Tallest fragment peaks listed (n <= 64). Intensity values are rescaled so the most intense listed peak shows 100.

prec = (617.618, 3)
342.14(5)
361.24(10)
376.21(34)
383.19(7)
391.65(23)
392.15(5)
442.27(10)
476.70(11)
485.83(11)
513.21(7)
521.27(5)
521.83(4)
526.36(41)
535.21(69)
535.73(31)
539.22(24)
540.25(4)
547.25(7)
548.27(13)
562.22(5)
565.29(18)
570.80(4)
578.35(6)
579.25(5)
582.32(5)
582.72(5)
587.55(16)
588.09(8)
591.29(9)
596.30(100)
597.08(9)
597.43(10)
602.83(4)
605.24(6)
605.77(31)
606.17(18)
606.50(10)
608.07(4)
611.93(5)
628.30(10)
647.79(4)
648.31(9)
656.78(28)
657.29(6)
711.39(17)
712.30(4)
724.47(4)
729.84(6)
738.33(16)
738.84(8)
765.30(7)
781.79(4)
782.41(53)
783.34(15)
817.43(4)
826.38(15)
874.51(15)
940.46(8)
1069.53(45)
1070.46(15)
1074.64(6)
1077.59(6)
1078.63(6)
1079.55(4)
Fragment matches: 376.21 is y3 +SNR | 539.22 is y4 +Y | 596.30 is y5 +G | 782.41 is y6 +W | 391.65 is y6++ | 513.21 is y8++ +NE | 570.80 is y9++ +D | 548.27 is b2 +[+304.2071]-GW | 711.39 is b3 +Y | 826.38 is b4 +D | 940.46 is b5 +N | 1069.53 is b6 +E | 535.21 is b6++ | 628.30 is b7++ +W | 656.78 is b8++ +G | 738.33 is b9++ +Y | 521.27 is y4-H2O | 578.35 is y5-H2O | 765.30 is y6-NH3 | 526.36 is b6-H2O++ | 647.79 is b8-H2O++ | 540.25 is y4 isotope | 712.30 is b3 isotope | 783.34 is y6 isotope | 1070.46 is b6 isotope
Leading candidate: [+304.2071]-GWYDNEWGYSNR (confidence 99%)
Modified residues: a TMTpro tag on the N-terminus
Chemical formula: C78[13C]7H112N20[15N]2O25
Share of listed intensity explained: 62%
Bond coverage: 8 of 11
Neutral mass: 1849.832 Da
Cleavage: one end was not made by the enzyme
Stretches of unproven order: G1-W2, S10-R12

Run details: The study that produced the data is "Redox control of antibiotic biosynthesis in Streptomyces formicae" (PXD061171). Sample from Streptomyces formicae. Recorded for this sample: material: whole-cell biomass; medium: SFM agar; time: 5 days growth. Digestion protease: trypsin. Fragmentation: CID; instrument: Orbitrap Eclipse. Fragments were measured at unit resolution, so match them within 0.5 m/z.